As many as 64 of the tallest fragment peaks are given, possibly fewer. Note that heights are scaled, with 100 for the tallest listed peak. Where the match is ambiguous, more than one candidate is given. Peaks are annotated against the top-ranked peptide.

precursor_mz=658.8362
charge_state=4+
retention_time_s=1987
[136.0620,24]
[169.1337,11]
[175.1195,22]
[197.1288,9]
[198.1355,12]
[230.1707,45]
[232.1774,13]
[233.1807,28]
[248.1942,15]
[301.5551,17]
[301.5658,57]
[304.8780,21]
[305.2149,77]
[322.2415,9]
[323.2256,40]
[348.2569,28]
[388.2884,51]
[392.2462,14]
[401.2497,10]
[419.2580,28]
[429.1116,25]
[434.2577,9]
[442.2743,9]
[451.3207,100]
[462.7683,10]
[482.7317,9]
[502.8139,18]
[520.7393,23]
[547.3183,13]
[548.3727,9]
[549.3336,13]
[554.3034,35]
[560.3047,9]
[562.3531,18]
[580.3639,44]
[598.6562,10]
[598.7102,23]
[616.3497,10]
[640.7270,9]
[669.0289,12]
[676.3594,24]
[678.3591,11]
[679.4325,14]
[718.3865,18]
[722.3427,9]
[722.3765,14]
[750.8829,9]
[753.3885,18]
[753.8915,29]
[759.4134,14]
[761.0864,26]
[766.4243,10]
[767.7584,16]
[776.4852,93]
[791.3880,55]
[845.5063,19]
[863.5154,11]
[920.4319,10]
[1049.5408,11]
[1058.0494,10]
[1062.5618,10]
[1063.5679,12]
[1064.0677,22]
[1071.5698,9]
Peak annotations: 451.3207 y1 +K[TMTpro], 580.3639 y2 +E, 679.4325 y3 +V, 776.4852 y4 +P, 419.2580 b1 +[TMTpro]-N, 547.3183 b2 +Q, 676.3594 b3 +E, 791.3880 b4 +D, 920.4319 b5 +E, 562.3531 y2-H2O, 845.5063 y5-H3PO4, 718.3865 b7-H3PO4^2, 305.2149 cleaved tag
Proposed sequence: [TMTpro]-NQEDEK[TMTpro]T[Phospho]RS[Phospho]PVEK[TMTpro]
Estimated confidence: 99%
Mods: a TMTpro tag on the N-terminus, a TMTpro tag on K6, phosphorylation on T7, phosphorylation on S9 and a TMTpro tag on K13 | Molecular formula: C87[13C]21H183N23[15N]6O41P2 | Monoisotopic mass: 2631.3128 Da | Matched intensity: 36% | Backbone bonds with an ion: 9 of 12 | Measured neutral mass: 2631.316 Da

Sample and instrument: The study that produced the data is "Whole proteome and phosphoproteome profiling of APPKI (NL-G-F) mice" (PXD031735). The biological material was derived from Mus musculus. Experimental condition: material: brain. Proteolytic enzyme: trypsin. Spectra were recorded on Q Exactive HF using HCD fragmentation.